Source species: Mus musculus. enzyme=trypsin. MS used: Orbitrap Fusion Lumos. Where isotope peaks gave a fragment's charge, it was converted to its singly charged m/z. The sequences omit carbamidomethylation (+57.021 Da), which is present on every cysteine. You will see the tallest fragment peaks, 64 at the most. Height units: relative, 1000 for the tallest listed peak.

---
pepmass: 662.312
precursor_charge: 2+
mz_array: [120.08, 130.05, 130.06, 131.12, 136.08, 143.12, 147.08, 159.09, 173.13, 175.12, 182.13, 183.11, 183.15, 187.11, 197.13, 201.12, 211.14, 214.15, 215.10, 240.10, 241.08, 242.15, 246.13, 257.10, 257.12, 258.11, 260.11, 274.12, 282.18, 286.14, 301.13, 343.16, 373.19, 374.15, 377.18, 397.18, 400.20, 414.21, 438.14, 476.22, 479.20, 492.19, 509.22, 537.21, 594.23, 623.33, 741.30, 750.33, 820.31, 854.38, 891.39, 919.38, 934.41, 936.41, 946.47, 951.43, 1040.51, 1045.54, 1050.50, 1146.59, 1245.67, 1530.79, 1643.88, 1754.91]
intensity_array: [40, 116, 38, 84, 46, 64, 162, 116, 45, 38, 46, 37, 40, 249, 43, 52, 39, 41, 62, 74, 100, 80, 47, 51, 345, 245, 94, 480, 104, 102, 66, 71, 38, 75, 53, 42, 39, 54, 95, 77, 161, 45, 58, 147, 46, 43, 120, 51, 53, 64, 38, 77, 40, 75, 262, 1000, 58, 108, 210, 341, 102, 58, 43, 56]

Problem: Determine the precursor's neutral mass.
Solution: Neutral mass: 1322.609 Da; formula: (m/z − 1.00728) × 2.

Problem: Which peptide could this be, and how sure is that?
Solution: LCVPLFDGSCR
P(correct): 0.99

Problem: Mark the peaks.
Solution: y1 +R 175.12; y4 +GSC 479.20; y5 +D 594.23; y6 +F 741.30; y7 +L 854.38; y8 +P 951.43; y8^2 476.22; y9 +V 1050.50; b2 +LC 274.12; b3 +V 373.19; y8-NH3 934.41; a2 246.13; F immonium 120.08

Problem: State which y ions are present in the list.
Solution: y1, y4, y5, y6, y7, y8 and y9.